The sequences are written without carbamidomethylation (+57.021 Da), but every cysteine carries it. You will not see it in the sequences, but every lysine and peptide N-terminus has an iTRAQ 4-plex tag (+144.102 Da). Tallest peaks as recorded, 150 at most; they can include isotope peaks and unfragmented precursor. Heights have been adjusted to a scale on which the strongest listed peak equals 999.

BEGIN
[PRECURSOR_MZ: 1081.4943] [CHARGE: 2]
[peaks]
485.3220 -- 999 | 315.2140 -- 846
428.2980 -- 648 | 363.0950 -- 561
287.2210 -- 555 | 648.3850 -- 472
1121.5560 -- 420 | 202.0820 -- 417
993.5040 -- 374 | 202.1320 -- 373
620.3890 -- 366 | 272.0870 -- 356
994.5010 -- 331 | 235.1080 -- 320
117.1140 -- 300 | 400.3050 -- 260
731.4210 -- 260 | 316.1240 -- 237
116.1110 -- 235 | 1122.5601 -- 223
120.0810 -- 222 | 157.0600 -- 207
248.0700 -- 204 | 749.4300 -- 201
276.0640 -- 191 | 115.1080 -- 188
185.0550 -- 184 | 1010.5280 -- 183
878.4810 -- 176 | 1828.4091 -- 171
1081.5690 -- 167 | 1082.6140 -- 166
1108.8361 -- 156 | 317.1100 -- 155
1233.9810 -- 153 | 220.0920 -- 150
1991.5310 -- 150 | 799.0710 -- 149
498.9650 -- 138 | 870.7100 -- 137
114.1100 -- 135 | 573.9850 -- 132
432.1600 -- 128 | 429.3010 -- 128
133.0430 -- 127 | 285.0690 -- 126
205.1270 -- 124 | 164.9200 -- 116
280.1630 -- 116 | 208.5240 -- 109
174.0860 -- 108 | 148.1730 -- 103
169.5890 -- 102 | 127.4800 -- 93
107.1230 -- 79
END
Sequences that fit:
1. GILGYTEDQVVSCDFNSN (firm, 99%)
Chemical formula: C89[13C]3H140N23[15N]O34S
Calculated mass: 2160.9755 Da
Mass error: -0.7 ppm
Matched intensity: 71%
Order taken from the database: V10-N16, S17-N18
Fragment assignments:
* 114.1100 = reporter
* 115.1080 = reporter
* 116.1110 = reporter
* 117.1140 = reporter
* 120.0810 = immonium F
* 133.0430 = immonium C(cam)
* 202.0820 = y(2)-H2O
* 202.1320 = b(1)
* 220.0920 = y(2)
* 248.0700 = internal SC
* 276.0640 = internal CD
* 287.2210 = a(2)
* 315.2140 = b(2)
* 316.1240 = y(3)-H2O
* 317.1100 = y(3)-NH3
* 363.0950 = internal SCD
* 400.3050 = a(3)
* 428.2980 = b(3)
* 429.3010 = b(3) 13C
* 485.3220 = b(4)
* 620.3890 = a(5)
* 648.3850 = b(5)
* 731.4210 = b(6)-H2O
* 749.4300 = b(6)
* 878.4810 = b(7)
* 993.5040 = b(8)
* 994.5010 = b(8) 13C
* 1121.5560 = b(9)
* 1122.5601 = b(9) 13C

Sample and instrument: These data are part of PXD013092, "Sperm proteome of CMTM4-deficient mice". Biological source: Mus musculus. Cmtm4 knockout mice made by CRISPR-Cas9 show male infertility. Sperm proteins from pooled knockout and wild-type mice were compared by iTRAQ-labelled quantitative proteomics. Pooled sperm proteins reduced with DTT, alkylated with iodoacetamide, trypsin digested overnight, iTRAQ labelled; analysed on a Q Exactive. Sample details: material: sperm; itraq mix: Cmtm4 knockout and wild type. The protease used was trypsin. The mass spectrometer used for acquisition was Q Exactive.